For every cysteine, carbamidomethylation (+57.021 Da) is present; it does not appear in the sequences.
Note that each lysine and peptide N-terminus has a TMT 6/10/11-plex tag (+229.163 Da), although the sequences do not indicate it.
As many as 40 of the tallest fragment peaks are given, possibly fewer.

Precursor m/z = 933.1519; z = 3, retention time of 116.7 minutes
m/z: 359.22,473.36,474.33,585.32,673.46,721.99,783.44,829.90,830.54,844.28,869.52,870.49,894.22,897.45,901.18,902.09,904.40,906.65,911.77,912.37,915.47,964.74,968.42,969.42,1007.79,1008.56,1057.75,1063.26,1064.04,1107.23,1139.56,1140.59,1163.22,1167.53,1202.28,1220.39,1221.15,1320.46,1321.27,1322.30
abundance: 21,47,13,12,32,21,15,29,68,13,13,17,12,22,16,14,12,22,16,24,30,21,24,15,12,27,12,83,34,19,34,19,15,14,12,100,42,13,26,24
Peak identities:
- y21^2+, 1220.39
- b18^2+, 1063.26
- y2, 473.36
- b9, 1139.56
- y4, 673.46
- y13^2+, 829.90
- y16^2+, 964.74
- b1, 359.22
- y11^2+, 721.99
- b9 isotope, 1140.59
- y19^2+, 1107.23
- b6, 870.49
- b20^2+, 1163.22
- b5, 783.44
- y2 isotope, 474.33
- y18^2+, 1057.75
- b3, 585.32
Candidate: EPEVVSPGDSEGCARPLDTVPK
Probability: 99%
Modified residues: only the fixed ones; Backbone bonds with an ion: 9 of 21; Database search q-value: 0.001; Protein's organism: Mus musculus; Measured neutral mass: 2796.434 Da; Order taken from the database: P2-E3, P7-D9, S10-E11, G12-D18, T19-V20, P21-K22

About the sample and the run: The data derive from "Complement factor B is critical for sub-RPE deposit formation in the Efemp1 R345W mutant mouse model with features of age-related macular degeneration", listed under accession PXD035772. Sampled organism(s): Mus musculus. Enzymatic digestion was performed using trypsin. Mass spectrometer: Orbitrap Fusion Lumos. Fragmentation method: CID. MS2 resolution: low (0.5 m/z tolerance).